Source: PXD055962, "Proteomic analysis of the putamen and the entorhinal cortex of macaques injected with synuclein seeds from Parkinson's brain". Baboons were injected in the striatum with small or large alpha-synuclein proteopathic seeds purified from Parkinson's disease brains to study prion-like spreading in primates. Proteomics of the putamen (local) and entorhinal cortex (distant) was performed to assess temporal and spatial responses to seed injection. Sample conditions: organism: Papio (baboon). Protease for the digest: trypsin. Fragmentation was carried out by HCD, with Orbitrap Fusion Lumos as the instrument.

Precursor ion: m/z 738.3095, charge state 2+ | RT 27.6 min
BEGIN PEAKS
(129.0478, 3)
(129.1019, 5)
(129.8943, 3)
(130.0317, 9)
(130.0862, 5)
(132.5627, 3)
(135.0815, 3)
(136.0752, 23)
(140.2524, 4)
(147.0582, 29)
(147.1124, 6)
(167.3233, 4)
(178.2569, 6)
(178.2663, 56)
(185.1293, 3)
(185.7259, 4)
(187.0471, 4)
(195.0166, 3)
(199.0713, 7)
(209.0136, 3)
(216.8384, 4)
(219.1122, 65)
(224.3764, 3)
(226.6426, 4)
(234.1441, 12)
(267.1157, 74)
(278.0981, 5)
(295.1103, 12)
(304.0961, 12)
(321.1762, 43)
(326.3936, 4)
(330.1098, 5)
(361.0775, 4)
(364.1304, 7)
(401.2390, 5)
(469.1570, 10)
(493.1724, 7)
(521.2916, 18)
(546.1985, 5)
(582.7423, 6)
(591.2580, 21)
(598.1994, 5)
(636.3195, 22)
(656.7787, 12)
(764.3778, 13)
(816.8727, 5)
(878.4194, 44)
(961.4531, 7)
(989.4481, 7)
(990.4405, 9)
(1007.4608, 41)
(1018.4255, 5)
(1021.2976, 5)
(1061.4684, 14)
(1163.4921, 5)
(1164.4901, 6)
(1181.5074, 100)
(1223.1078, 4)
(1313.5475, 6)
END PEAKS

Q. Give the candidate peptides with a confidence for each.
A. YMC[Propionamide]ENQDSISSK [0.90]

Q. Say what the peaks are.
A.
129.10 y1-18
130.09 y1-17
136.08 immonium Y
147.11 y1
234.14 y2
267.12 a2
295.11 b2
304.10 internal C[Propionamide]E
321.18 y3
469.16 b3
521.29 y5
546.20 internal C[Propionamide]ENQ
582.74 y10-17(2+)
591.26 y10(2+)
598.20 b4
636.32 y6
656.78 y11(2+)
764.38 y7
878.42 y8
989.45 y9-18
990.44 y9-17
1007.46 y9
1163.49 y10-18
1164.49 y10-17
1181.51 y10

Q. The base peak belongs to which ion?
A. The peak at m/z 1181.5074 is assigned to y10, which represents the last 10 residues (CENQDSISSK), charge 1+.

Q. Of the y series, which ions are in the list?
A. y1, y2, y3, y5, y6, y7, y8, y9, y10 and y11.

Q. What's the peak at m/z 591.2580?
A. The peak at m/z 591.2580 is the ion y10(2+), which here means the last 10 residues (CENQDSISSK), charge 2+.

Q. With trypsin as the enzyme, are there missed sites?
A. It has none.